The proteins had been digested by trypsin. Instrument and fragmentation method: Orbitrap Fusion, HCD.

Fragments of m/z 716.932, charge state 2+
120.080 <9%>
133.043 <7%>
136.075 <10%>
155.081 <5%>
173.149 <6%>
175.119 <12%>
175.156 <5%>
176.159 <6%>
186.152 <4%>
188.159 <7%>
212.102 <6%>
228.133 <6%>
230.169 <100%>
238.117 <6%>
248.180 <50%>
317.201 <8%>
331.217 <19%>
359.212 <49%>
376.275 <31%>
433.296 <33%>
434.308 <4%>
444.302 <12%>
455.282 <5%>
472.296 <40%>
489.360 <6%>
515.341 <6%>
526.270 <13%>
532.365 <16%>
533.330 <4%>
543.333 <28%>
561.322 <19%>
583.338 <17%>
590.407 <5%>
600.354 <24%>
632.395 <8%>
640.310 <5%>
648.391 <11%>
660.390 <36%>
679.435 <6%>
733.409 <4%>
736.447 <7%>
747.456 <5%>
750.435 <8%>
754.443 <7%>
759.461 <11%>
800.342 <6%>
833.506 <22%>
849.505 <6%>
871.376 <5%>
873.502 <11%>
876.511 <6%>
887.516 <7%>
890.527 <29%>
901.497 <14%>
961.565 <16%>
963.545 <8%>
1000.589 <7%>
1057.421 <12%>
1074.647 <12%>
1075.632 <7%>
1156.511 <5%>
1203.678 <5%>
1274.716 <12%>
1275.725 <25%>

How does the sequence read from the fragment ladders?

Converting the precursor at m/z 716.932 (2+) to neutral mass gives 1431.849 Da.

y-ion ladder, read starting at the C-terminus, from H2O plus a proton (19.018):
y1 376.275: +357.257 = K(+229.16)
y2 433.296: +57.021 = G
y3 532.365: +99.069 = V
y4 679.435: +147.070 = F
y5 736.447: +57.012 = G
y6 833.506: +97.059 = P
y7 890.527: +57.021 = G
y8 961.565: +71.038 = A
y9 1074.647: +113.082 = L/I
Interval from the last y ion to the full peptide (MH+): 358.21 = E with the terminal +229.16

For the b series, read from the N-terminus and start from a proton (1.007):
b1 359.212: +358.205 = E with the terminal +229.16
b2 472.296: +113.084 = L/I
b3 543.333: +71.037 = A
b4 600.354: +57.021 = G
b 901.497: +301.143 = a gap, not read here
What is left from the last b ion to MH+ less water: 513.35 = maybe K(+229.16) + R; order not shown

Peptide: [TMT6plex]-ELAGPGFVGK[TMT6plex] | calculated mass: 1431.849 Da. The ladders do not distinguish L from I.

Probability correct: 99%
What each peak is:
  120.080 immonium F
  155.081 int. GP
  212.102 int. GPG
  230.169 cleaved tag
  331.217 a1
  359.212 b1
  376.275 y1
  433.296 y2
  444.302 a2
  472.296 b2
  515.341 a3
  532.365 y3
  543.333 b3
  600.354 b4
  679.435 y4
  736.447 y5
  833.506 y6
  873.502 y7-NH3
  890.527 y7
  901.497 b7
  961.565 y8
  1074.647 y9